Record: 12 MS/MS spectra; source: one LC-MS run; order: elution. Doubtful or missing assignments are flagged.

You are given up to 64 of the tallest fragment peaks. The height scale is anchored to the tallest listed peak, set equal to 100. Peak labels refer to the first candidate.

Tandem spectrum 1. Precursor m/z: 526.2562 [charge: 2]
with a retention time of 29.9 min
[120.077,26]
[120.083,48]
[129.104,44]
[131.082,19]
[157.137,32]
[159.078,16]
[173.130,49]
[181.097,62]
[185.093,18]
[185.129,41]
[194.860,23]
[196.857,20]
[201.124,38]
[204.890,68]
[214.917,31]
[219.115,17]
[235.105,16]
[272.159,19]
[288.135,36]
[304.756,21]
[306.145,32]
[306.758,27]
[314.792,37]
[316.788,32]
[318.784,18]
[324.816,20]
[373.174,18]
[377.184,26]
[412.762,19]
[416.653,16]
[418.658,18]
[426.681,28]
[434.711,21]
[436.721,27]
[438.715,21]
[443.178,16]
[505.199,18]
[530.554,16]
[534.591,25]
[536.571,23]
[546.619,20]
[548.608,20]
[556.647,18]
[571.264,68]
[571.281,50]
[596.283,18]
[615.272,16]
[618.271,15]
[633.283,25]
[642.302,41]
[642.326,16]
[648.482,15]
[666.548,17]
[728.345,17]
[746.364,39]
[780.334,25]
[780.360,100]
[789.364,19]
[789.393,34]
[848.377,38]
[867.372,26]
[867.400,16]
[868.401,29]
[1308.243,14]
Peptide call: unidentified

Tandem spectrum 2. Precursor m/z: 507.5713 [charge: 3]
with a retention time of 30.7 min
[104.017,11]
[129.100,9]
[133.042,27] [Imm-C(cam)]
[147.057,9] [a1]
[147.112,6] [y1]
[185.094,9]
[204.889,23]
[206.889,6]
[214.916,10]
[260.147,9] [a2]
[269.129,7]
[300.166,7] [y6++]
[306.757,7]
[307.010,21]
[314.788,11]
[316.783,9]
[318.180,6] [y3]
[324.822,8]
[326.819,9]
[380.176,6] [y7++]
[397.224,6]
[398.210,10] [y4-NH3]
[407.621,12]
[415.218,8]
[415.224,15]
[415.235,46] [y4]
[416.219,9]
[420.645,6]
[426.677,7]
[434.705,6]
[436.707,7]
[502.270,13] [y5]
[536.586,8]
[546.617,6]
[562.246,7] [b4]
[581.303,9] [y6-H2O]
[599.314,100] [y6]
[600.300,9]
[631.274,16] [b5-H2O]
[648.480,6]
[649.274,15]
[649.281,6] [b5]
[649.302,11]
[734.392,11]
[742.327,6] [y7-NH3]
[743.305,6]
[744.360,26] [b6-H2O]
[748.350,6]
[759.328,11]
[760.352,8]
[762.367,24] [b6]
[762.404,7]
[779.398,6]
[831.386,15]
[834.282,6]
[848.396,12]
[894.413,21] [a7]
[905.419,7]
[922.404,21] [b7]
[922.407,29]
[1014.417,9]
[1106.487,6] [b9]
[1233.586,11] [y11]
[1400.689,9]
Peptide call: C[Propionamide]LHHSIC[Carbamidomethyl]PSPGNK (prob. 70%)

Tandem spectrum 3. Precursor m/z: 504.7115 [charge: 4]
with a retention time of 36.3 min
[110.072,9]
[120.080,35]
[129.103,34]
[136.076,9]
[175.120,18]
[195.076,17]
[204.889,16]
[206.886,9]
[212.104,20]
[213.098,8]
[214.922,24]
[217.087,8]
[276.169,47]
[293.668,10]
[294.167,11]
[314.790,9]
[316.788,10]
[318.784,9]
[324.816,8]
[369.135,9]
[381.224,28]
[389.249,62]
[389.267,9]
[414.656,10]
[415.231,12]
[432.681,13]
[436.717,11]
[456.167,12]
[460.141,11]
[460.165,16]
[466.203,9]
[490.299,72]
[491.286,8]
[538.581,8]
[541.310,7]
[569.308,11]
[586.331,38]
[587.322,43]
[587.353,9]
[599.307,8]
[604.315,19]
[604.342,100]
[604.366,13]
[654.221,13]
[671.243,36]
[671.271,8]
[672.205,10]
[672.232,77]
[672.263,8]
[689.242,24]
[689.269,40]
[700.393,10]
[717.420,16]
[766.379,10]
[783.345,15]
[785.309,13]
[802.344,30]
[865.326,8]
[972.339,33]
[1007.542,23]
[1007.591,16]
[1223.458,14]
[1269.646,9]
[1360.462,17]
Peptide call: unassigned

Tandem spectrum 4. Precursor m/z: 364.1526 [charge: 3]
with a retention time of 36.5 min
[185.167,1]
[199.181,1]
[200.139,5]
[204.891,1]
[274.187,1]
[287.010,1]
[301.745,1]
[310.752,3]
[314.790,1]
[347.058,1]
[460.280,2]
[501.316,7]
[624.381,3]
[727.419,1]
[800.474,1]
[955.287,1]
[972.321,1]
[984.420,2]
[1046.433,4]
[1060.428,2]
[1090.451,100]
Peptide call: no confident match

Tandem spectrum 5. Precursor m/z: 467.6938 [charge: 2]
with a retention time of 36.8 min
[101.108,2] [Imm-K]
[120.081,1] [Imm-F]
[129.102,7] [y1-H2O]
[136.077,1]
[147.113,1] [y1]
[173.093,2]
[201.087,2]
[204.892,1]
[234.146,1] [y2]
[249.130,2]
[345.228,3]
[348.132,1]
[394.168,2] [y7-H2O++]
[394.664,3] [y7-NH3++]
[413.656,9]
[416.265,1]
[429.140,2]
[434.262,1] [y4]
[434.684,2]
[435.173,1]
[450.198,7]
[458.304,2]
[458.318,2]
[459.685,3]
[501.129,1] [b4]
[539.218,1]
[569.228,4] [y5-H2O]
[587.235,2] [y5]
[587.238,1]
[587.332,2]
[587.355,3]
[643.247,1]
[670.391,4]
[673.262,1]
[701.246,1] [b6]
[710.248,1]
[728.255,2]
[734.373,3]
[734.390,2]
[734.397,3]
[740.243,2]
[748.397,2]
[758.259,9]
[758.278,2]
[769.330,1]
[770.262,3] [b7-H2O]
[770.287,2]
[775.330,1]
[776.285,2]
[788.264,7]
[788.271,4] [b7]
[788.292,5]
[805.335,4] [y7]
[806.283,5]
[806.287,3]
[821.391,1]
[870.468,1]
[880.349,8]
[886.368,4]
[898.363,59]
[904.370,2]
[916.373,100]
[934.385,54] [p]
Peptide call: EFADSISK plus a calcium ion in place of two protons (+37.947 Da), site not determined (prob. 40%)

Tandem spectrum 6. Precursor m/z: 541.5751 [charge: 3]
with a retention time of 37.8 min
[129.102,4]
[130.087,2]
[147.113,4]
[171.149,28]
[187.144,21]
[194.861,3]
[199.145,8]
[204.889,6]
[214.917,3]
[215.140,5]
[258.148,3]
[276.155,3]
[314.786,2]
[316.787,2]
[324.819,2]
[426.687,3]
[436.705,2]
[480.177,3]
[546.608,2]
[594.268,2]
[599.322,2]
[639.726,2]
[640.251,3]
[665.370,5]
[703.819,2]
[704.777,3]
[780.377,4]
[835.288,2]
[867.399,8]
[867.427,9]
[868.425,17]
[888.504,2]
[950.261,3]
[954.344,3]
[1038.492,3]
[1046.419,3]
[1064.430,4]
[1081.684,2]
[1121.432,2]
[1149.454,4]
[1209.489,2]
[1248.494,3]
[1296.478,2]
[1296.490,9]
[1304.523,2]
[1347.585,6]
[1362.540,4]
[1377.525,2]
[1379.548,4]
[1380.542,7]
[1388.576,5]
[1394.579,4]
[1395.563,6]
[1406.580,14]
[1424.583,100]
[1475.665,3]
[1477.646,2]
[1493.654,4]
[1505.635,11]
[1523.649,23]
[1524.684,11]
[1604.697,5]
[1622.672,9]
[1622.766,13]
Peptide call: not identified

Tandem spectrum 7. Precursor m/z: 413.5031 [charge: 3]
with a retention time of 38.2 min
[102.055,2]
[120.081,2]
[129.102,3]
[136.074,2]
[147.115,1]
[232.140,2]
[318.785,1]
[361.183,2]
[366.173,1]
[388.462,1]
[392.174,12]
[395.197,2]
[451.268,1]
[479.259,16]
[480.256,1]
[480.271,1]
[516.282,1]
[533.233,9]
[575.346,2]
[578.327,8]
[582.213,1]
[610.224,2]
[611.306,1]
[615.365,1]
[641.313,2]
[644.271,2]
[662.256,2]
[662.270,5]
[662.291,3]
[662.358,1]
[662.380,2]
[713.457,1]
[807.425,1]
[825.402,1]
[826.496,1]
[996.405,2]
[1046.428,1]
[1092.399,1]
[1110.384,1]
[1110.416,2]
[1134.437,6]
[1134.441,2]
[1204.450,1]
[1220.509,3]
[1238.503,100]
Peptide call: no confident match

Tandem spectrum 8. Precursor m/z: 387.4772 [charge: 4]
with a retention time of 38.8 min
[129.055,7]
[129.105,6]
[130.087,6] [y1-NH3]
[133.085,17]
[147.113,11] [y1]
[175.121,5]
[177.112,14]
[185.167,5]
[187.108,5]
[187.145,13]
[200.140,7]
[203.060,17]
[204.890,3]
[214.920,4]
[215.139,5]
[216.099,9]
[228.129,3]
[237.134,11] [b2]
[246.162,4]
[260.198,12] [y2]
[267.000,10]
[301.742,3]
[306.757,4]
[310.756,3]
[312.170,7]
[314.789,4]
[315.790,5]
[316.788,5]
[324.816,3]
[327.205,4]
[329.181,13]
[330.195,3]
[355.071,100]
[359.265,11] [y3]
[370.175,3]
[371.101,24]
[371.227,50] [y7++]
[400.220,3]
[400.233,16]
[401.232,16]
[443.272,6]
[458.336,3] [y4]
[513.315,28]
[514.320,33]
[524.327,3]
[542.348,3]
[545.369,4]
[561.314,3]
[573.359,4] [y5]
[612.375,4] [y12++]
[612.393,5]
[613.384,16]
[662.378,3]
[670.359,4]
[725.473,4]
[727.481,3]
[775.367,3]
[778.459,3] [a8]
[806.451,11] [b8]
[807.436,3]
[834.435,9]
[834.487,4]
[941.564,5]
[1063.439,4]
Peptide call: VHSSGKPIPAS[Formyl]VVLK (prob. 85%)

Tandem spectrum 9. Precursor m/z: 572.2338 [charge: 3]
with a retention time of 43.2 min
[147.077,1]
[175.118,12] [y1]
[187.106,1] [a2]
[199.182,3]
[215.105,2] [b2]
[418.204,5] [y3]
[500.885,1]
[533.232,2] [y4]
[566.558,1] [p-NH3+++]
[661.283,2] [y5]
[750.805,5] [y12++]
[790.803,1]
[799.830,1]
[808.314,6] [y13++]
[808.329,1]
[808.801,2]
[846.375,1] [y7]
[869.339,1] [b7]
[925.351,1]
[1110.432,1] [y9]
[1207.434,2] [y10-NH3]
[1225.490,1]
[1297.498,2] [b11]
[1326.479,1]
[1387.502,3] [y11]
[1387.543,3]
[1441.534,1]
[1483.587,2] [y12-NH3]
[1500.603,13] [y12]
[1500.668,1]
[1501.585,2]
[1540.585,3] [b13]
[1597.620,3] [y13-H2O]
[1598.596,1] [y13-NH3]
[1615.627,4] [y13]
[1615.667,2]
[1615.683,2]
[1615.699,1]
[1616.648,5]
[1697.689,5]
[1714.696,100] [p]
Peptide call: VDLYNPEGQQDQDR with a calcium ion in place of two protons (+37.947 Da) (unlocalised) (prob. 90%)

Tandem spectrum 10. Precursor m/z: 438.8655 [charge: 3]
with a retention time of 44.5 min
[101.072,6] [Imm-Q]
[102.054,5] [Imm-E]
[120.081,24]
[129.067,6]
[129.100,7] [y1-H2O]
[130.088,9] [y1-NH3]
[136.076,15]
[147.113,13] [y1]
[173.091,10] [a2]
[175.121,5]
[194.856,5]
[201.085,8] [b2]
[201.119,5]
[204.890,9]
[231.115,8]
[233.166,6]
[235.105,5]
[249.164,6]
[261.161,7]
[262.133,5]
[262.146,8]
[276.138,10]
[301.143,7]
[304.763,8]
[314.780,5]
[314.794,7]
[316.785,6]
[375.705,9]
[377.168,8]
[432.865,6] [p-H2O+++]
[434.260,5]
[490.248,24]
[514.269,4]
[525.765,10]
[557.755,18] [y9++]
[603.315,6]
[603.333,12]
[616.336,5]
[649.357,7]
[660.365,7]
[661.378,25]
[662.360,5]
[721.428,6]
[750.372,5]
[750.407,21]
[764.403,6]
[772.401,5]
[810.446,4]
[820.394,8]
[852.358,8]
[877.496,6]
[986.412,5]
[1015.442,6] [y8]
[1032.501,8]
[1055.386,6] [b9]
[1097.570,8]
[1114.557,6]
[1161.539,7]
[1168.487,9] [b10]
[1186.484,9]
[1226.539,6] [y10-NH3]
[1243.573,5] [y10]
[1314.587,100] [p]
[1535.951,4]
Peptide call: AEVEAIM[Oxidation]EQLK with a calcium ion in place of two protons (+37.947 Da); the site is not settled (prob. 90%)

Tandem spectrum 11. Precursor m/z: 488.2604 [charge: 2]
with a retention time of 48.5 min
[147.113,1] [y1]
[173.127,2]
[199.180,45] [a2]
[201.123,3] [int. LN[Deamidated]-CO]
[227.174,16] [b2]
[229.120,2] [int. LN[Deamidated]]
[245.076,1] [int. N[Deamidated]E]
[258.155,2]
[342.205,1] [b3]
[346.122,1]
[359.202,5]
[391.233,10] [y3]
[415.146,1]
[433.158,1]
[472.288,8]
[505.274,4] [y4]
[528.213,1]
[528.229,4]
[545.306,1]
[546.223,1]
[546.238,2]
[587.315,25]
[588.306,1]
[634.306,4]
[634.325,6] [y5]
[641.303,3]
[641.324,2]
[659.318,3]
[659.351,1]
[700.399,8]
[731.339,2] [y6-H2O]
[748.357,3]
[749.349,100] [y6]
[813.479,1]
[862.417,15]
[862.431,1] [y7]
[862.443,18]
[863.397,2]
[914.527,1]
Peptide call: LLN[Deamidated]ENPFK (prob. 99%)

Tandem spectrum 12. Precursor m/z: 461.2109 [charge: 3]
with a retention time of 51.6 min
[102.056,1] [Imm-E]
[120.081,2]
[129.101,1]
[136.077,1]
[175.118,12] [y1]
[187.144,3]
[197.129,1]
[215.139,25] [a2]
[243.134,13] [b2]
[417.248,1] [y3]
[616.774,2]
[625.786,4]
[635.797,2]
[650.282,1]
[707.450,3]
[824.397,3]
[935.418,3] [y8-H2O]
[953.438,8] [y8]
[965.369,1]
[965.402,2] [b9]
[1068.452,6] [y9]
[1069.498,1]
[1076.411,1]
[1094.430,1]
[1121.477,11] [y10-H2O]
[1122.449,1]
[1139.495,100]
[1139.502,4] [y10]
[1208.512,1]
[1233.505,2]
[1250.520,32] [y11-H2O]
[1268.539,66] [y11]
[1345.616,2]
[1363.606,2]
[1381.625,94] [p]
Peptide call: LEADEVAAQLER + a calcium ion in place of two protons (+37.947 Da) (site open) (prob. 90%)

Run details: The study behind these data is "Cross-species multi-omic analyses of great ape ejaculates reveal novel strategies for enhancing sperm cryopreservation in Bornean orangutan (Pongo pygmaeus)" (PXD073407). The study covers Pan troglodytes and Pongo pygmaeus. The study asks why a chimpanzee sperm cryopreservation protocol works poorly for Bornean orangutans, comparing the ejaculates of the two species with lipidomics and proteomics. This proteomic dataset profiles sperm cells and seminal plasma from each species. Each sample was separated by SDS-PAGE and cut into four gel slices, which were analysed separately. Sample details: material: sperm cells. The proteins were cleaved with trypsin. Instrument | Orbitrap Fusion.